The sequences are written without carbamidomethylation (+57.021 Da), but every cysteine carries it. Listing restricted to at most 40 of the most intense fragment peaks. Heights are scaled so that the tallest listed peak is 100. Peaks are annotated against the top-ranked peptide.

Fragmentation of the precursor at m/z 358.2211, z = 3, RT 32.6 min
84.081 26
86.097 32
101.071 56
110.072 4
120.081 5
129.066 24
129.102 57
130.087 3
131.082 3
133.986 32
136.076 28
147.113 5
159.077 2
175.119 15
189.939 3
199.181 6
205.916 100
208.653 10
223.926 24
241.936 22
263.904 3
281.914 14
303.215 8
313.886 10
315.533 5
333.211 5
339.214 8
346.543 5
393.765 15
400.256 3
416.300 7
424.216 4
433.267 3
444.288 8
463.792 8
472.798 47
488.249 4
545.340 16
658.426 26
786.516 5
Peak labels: 84.081: Imm-K-NH3, 86.097: Imm-L/I, 175.119: y1, 208.653: y3²⁺, 416.300: y3, 545.340: y4, 658.426: y5
Leading candidate: KTANLEKLR
Est. probability: 0.95
Modifications: none; Elemental formula: C46H85N15O14; Theoretical neutral mass: 1071.6400 Da; Error: +1.3 ppm; Order not fixed by the main ion series: K1-N4, K7-L8

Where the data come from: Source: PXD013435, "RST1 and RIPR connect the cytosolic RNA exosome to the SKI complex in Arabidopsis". Origin (species): Arabidopsis thaliana. The sample: strain: Col-0; material: flower buds. The proteins had been digested by trypsin. MS used: Q Exactive.